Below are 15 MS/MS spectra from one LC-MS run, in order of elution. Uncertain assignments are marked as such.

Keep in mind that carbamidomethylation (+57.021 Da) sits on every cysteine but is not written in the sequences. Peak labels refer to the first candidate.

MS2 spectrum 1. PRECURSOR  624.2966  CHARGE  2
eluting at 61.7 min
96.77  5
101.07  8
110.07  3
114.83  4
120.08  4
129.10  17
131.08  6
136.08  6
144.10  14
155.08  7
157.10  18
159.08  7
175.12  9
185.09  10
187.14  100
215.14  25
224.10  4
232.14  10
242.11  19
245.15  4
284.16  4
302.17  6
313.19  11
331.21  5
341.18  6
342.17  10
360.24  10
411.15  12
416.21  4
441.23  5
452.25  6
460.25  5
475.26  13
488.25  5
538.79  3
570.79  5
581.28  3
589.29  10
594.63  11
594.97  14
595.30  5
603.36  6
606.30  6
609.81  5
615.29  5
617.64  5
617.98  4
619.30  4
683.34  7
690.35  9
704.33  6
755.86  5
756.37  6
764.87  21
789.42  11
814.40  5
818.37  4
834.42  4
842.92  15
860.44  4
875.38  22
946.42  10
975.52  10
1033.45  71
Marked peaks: 187.14 [a(2)], 1033.45 [y(10)], 215.14 [b(2)], 875.38 [y(8)], 157.10 [int(VG)], 129.10 [int(VG-CO)], 946.42 [y(9)], 232.14 [y(2)], 589.29 [y(5)], 175.12 [y(1)], 159.08 [int(SA)], 131.08 [int(SA-CO)], 704.33 [y(6)], 331.21 [y(3)], 460.25 [y(4)], 615.29 [precursor-H2O^2], 818.37 [y(7)], 284.16 [b(3)-H2O]
Top hit: TISAGNDEEVGR
Probability correct: 99%
Mods: none
Formula: C49H82N16O22
Residues the ladder does not order: T1-I2

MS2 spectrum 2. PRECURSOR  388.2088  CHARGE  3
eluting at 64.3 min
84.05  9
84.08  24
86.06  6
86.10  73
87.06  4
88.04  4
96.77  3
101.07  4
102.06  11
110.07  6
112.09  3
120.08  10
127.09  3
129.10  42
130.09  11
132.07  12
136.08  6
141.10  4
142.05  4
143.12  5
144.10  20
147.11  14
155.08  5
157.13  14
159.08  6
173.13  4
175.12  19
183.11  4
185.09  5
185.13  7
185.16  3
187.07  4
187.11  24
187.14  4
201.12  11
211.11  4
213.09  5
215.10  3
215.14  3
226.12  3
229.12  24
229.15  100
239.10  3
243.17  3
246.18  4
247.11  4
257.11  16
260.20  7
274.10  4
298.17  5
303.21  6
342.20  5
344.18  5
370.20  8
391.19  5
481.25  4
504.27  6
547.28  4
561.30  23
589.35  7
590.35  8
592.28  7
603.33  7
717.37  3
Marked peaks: 86.10 [L/I immonium], 84.08 [K-NH3 immonium], 175.12 [y(1)], 201.12 [b(2)], 120.08 [F immonium], 303.21 [y(2)], 298.17 [b(3)], 173.13 [a(2)], 183.11 [b(2)-H2O], 481.25 [y(8)^2], 88.04 [D immonium], 87.06 [N immonium], 717.37 [y(6)], 112.09 [R-NH3 immonium]
Top hit: ISPFNANDKR isolated at M+1
Probability correct: 25%
Other possibilities: another sequence or form (75%)

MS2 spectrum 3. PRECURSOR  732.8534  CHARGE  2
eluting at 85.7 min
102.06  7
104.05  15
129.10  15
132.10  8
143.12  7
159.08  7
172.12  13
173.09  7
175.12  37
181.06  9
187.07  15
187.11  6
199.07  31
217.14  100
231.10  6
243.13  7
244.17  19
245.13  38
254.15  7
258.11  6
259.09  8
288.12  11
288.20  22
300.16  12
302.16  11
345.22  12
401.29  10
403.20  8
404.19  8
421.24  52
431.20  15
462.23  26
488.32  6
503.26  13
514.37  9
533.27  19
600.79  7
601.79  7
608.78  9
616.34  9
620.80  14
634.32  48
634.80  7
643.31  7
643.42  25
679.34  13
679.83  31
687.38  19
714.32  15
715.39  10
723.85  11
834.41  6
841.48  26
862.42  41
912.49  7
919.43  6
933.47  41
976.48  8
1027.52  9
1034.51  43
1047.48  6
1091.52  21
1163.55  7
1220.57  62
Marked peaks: -
Top hit: none found

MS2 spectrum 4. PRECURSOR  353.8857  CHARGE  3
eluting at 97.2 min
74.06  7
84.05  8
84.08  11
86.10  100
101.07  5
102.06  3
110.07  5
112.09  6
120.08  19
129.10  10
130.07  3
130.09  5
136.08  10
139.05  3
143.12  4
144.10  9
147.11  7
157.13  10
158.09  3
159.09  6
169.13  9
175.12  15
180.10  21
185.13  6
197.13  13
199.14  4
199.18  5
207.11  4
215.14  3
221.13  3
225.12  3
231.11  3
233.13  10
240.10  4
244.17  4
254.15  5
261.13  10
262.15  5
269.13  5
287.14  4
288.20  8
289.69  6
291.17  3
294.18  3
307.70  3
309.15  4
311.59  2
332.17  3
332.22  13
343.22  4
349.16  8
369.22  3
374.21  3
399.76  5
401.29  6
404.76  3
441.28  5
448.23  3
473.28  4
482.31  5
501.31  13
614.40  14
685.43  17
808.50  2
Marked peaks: 86.10 [L/I immonium], 685.43 [y(6)], 614.40 [y(5)], 197.13 [b(2)-CH4SO], 332.22 [precursor-CH4SO^3], 501.31 [y(4)], 84.08 [K-NH3 immonium], 233.13 [a(2)], 261.13 [b(2)], 157.13 [int(LA-CO)], 129.10 [y(1)-H2O], 147.11 [y(1)], 74.06 [y(1)^2], 185.13 [int(LA)], 112.09 [R-NH3 immonium], 130.09 [y(1)-NH3], 441.28 [y(8)-CH4SO^2], 399.76 [y(7)^2], 473.28 [y(8)^2], 244.17 [y(2)], 343.22 [y(6)^2], 307.70 [y(5)^2], 215.14 [int(LT)], 374.21 [b(3)], 332.17 [int(M[+15.9949]LA)]
Top hit: LM[+15.9949]LALTRPK isolated at M+1
Probability correct: 55%
Other possibilities: M[+15.9949]LLALTRPK isolated at M+1 (30%)
The evidence is split between these peptides.

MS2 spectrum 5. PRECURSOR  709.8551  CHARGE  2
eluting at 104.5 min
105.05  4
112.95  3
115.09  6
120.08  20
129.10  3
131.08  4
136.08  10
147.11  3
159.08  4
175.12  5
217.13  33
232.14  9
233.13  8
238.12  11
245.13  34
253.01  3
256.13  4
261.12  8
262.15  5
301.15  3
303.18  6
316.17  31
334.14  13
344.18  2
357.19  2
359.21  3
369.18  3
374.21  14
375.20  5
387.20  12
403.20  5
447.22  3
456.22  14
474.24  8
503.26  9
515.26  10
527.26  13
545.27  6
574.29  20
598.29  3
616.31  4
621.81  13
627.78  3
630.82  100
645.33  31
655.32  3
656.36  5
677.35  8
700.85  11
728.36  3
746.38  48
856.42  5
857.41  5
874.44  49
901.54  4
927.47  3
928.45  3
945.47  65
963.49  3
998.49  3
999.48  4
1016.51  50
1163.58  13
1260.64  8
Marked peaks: -
Top hit: no confident match

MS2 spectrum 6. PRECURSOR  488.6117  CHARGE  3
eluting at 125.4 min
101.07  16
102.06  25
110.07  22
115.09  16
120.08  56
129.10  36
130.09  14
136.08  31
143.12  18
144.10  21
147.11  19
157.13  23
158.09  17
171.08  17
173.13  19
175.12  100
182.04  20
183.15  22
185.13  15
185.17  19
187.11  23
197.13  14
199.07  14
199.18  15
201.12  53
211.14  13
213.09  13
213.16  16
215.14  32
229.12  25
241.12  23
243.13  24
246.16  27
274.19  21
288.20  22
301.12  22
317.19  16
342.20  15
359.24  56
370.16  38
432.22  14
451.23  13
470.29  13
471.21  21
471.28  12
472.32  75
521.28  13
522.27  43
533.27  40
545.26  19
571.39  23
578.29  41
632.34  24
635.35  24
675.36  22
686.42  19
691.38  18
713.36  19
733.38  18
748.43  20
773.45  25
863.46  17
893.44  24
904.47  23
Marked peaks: 175.12 [y(1)], 472.32 [y(4)], 359.24 [y(3)], 578.29 [b(6)], 136.08 [Y immonium], 246.16 [y(2)], 773.45 [y(7)], 893.44 [b(9)], 571.39 [y(5)], 686.42 [y(6)], 691.38 [b(7)], 158.09 [y(1)-NH3], 432.22 [b(4)-H2O]
Top hit: K[+14.0157]YGSAGISDVLIAR
Probability correct: 70%
Other possibilities: another sequence or form (30%)

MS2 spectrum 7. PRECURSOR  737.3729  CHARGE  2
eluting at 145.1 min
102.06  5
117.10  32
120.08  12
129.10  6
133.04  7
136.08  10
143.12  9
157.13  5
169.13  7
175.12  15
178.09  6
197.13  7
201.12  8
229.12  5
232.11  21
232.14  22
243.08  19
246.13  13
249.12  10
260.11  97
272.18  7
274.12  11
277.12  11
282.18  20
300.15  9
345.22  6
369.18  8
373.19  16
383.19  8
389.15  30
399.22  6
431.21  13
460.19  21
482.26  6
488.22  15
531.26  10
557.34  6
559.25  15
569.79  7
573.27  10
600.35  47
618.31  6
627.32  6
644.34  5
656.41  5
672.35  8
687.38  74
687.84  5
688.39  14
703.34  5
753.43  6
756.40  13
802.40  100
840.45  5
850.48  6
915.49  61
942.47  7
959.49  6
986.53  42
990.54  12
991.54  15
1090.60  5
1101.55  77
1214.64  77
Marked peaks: 260.11 [b(2)], 1214.64 [y(12)], 1101.55 [y(11)], 687.38 [y(7)], 915.49 [y(9)], 600.35 [y(6)], 986.53 [y(10)], 389.15 [int(CLD)], 232.14 [y(2)], 232.11 [a(2)], 460.19 [int(CLDA)], 373.19 [b(3)], 488.22 [b(4)], 175.12 [y(1)], 559.25 [b(5)], 246.13 [int(CL-CO)], 274.12 [int(CL)], 531.26 [a(5)], 300.15 [int(LDA)], 201.12 [int(LD-CO)], 133.04 [C(cam) immonium], 345.22 [y(3)], 399.22 [int(LDAV)], 102.06 [E immonium], 229.12 [int(LD)], 687.84 [y(13)^2]
Top hit: VCLDAVESP[+15.9949]AAIGR
Probability correct: 70%
Other possibilities: another sequence or form (30%)

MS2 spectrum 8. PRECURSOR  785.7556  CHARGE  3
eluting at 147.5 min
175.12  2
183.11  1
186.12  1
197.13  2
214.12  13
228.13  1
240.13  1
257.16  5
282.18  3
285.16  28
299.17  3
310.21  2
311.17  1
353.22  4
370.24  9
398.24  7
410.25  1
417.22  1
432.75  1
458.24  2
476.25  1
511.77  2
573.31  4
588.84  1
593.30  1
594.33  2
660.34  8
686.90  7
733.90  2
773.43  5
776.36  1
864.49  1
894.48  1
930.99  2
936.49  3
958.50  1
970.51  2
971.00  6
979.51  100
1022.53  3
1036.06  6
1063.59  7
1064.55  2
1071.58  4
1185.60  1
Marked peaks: 979.51 [y(19)^2], 285.16 [b(4)], 214.12 [b(3)], 370.24 [a(5)], 660.34 [y(6)], 398.24 [b(5)], 971.00 [y(19)-NH3^2], 1036.06 [y(20)^2], 773.43 [y(7)], 257.16 [a(4)], 573.31 [y(5)], 1071.58 [y(21)^2], 936.49 [y(8)], 282.18 [int(AIP)], 930.99 [y(18)^2], 970.51 [y(19)-H2O^2], 175.12 [y(1)], 228.13 [int(VQ)], 417.22 [y(3)], 186.12 [a(3)]
Top hit: GGVAIPGVR[+14.0157]PGSATANYLSGVQNR
Probability correct: 25%
Other possibilities: another sequence or form (75%)

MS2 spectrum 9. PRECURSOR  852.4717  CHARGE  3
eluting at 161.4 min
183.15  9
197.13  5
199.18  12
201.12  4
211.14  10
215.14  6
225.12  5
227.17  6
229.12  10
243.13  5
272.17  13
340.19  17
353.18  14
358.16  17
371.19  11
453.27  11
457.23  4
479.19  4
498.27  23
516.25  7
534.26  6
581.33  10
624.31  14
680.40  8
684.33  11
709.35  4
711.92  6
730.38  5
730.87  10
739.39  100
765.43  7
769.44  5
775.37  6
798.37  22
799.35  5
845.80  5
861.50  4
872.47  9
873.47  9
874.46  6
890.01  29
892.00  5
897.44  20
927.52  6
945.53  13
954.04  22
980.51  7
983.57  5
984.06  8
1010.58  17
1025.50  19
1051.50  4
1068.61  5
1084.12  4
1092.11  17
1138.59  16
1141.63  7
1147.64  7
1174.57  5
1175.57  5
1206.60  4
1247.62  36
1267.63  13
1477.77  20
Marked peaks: 890.01 [y(18)^2], 954.04 [y(19)^2], 358.16 [int(IDE)], 1092.11 [y(21)^2], 1010.58 [y(20)^2], 353.18 [b(3)-H2O], 945.53 [y(19)-NH3^2], 371.19 [b(3)], 516.25 [b(4)-H2O], 534.26 [b(4)], 215.14 [a(2)], 711.92 [y(14)^2], 845.80 [precursor-H2O^3], 243.13 [b(2)], 769.44 [y(15)^2], 225.12 [b(2)-H2O], 861.50 [y(17)^2]
Top hit: ELQYLQGAIDEPKRPLAAIVGGSK isolated at M+2
Probability correct: 90%
Mods: none
Formula: C114H189N31O35
Residues the ladder does not order: E1-L2, A8-I9, E11-K24

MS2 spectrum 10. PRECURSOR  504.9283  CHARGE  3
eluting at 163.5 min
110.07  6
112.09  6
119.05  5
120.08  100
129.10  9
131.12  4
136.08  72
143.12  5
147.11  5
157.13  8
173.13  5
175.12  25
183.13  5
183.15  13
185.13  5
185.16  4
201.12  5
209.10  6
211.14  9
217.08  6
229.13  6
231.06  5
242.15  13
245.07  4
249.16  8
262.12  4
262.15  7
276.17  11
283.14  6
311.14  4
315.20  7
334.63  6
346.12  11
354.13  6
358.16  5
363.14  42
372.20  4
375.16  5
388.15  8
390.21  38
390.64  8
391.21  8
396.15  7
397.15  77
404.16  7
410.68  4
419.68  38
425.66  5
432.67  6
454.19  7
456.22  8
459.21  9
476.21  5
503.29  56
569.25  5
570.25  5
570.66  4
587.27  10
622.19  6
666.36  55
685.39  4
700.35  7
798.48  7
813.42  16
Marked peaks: 120.08 [F immonium], 136.08 [Y immonium], 503.29 [y(4)], 666.36 [y(5)], 390.21 [y(3)], 175.12 [y(1)], 813.42 [y(6)], 242.15 [int(QL)], 346.12 [int(SED[+14.0157])], 587.27 [b(5)], 459.21 [b(4)], 700.35 [b(6)], 262.15 [y(2)], 112.09 [R-NH3 immonium], 283.14 [int(FY-CO)], 217.08 [int(SE)], 569.25 [b(5)-H2O], 201.12 [b(2)], 173.13 [a(2)], 372.20 [y(3)-H2O], 311.14 [int(FY)]
Top hit: ISED[+14.0157]QLFYLQSR
Probability correct: 55%
Other possibilities: ISE[+14.0157]DQLFYLQSR (35%)
Same sequence; the site is what is uncertain.

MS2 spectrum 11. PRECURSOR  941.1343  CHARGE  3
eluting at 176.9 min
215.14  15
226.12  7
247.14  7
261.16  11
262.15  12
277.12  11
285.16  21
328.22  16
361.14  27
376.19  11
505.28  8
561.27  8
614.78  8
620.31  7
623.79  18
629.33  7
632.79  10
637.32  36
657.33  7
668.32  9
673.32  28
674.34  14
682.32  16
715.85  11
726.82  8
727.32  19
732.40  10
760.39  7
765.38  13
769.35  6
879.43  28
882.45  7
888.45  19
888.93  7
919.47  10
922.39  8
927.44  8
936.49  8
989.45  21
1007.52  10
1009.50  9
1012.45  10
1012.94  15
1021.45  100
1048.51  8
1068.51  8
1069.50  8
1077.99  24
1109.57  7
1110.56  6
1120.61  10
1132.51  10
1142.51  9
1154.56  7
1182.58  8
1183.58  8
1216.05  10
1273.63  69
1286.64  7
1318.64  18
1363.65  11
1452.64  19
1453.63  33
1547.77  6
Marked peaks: 1273.63 [y(10)], 637.32 [y(10)^2], 879.43 [y(23)^3], 1318.64 [y(23)^2], 765.38 [b(15)-H2O^2], 715.85 [b(14)-H2O^2], 261.16 [y(2)], 919.47 [y(7)], 1048.51 [y(8)], 505.28 [y(4)], 620.31 [y(5)], 1286.64 [y(23)-CH4SO^2], 1547.77 [b(15)], 769.35 [int(PQEWLD)]
Top hit: AIPNTHLVM[+15.9949]HGSSSVPQEWLDMINK isolated at M+1
Probability correct: 45%
Other possibilities: AIP[+15.9949]NTHLVMHGSSSVPQEWLDMINK isolated at M+1 (30%); AIPNTH[+15.9949]LVMHGSSSVPQEWLDMINK isolated at M+1 (5%); AIPNTHLVMH[+15.9949]GSSSVPQEWLDMINK isolated at M+1 (5%)
Same sequence; the site is what is uncertain.

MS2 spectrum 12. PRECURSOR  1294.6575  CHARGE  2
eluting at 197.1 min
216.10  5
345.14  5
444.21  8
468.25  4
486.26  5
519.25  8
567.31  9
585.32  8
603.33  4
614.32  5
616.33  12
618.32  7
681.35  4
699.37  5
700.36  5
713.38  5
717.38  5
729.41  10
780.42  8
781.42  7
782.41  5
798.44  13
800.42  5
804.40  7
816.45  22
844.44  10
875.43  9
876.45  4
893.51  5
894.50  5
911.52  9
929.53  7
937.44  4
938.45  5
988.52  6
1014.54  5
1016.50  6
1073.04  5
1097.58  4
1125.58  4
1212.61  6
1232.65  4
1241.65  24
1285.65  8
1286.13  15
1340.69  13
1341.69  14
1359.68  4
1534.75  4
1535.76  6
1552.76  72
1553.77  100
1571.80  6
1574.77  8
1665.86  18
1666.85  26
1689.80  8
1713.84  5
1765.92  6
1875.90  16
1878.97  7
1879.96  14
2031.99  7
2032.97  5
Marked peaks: 1875.90 [y(16)], 1286.13 [precursor-NH3^2], 844.44 [y(7)-NH3], 1285.65 [precursor-H2O^2], 444.21 [b(4)], 1689.80 [y(14)], 2031.99 [y(18)], 1016.50 [y(18)^2], 614.32 [b(6)], 345.14 [b(3)], 713.38 [b(7)], 1073.04 [y(19)^2], 216.10 [b(2)], 782.41 [b(8)-H2O], 800.42 [b(8)]
Top hit: NTEVLGVSVD[+14.0157]SQFSHLAWIQTSR
Probability correct: 30%
Other possibilities: NTEVLGVSVDSQFSHLAWIQTSR[+14.0157] (10%); another sequence or form (60%)
Same sequence; the site is what is uncertain.

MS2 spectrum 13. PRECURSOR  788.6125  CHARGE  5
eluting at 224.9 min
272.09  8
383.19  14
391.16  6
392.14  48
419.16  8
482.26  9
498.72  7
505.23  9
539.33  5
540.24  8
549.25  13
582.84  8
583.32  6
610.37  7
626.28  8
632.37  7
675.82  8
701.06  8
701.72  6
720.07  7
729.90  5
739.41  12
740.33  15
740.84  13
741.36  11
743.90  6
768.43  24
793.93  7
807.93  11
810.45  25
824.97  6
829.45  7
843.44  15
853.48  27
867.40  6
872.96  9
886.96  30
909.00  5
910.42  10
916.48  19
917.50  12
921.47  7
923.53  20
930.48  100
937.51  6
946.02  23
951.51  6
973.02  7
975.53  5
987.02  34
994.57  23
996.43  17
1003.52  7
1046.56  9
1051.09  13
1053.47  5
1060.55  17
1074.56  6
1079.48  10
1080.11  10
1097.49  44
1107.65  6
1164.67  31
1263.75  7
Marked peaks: 1097.49 [b(10)], 1164.67 [y(12)], 853.48 [y(18)^2], 810.45 [y(8)], 768.43 [y(16)^2], 946.02 [y(20)^2], 994.57 [y(10)], 923.53 [y(9)], 383.19 [int(PGVE)], 1051.09 [y(22)^2], 549.25 [b(10)^2], 739.41 [y(7)], 1079.48 [b(10)-H2O], 910.42 [b(18)-H2O^2], 482.26 [int(PGVEV)], 626.28 [b(12)^2], 675.82 [b(13)^2], 540.24 [b(10)-H2O^2], 701.06 [y(22)^3], 582.84 [y(12)^2], 498.72 [b(9)^2], 1263.75 [y(13)], 610.37 [y(6)], 632.37 [y(13)^2], 720.07 [y(23)^3], 824.97 [y(17)^2], 937.51 [y(20)-NH3^2], 1107.65 [y(11)], 867.40 [b(8)], 539.33 [y(5)], 909.00 [y(19)-NH3^2]
Top hit: TPGHPETFETPGVEVTTGPLGQGISNAVGLAIAEAHLAAK isolated at M+1
Probability correct: 99%
Mods: none
Formula: C174H277N47O57
Residues the ladder does not order: T1-F8, P11-G12, E14-T17, P19-L20, G21-Q22, S25-A27, H36-K40

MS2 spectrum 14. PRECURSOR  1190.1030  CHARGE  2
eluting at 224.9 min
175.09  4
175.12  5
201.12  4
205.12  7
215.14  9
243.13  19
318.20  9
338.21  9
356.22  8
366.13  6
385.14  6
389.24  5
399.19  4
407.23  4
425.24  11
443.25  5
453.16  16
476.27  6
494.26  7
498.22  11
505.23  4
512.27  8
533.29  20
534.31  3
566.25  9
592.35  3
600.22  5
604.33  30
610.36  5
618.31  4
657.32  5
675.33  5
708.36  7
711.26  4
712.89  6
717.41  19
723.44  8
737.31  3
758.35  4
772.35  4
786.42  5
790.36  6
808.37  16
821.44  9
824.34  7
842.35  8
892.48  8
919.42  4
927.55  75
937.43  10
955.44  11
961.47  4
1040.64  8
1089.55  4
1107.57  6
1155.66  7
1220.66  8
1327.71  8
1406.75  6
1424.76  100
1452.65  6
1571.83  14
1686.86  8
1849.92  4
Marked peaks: 1424.76 [y(14)], 927.55 [y(9)], 243.13 [b(2)], 453.16 [int(SSYD)], 808.37 [b(7)], 1571.83 [y(15)], 955.44 [b(8)], 498.22 [int(PGDDI)], 425.24 [b(4)-H2O], 937.43 [b(8)-H2O], 338.21 [b(3)-H2O], 215.14 [a(2)], 1327.71 [y(13)], 1040.64 [y(10)], 1686.86 [y(16)], 512.27 [b(5)-H2O], 356.22 [b(3)], 1155.66 [y(11)], 385.14 [int(PGDD)], 1452.65 [b(13)], 790.36 [b(7)-H2O], 712.89 [y(14)^2], 1406.75 [y(14)-H2O], 366.13 [int(SYD)], 786.42 [y(15)^2], 675.33 [b(6)-H2O], 443.25 [b(4)], 1849.92 [y(17)], 201.12 [int(LS)]
Top hit: ELLSSYDFPGDDIPVVQ[+0.9840]VSGLK
Probability correct: 55%
Other possibilities: another sequence or form (45%)

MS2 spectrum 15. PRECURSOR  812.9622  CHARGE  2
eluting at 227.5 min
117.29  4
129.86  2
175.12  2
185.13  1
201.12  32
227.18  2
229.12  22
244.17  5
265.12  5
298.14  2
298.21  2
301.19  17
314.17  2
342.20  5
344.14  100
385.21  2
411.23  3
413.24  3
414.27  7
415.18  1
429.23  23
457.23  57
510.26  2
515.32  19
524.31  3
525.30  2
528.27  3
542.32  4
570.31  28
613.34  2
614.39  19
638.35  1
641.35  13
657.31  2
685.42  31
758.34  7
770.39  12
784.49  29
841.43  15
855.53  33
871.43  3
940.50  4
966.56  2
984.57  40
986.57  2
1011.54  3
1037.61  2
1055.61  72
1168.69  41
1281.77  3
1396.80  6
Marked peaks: 685.42 [y(7)], 784.49 [y(8)], 515.32 [y(5)], 614.39 [y(6)], 301.19 [y(3)], 841.43 [b(8)], 414.27 [y(4)], 342.20 [int(IDI)], 244.17 [y(2)], 940.50 [b(9)], 413.24 [int(DILA)], 1011.54 [b(10)], 314.17 [int(LAE)], 298.21 [int(ILA)], 185.13 [a(2)]
Top hit: [+42.0106]-GIDILAESVAVTLGPK
Probability correct: 40%
Other possibilities: another sequence or form (60%)

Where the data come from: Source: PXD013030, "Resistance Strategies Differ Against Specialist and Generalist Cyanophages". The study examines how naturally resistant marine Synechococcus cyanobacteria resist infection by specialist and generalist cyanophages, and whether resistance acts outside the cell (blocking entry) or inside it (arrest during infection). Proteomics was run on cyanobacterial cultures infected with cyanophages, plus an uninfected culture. Sample details: organism: Synechococcus; treatment: cyanophage infection. Digestion was done with trypsin. Which instrument and fragmentation? Q Exactive and HCD.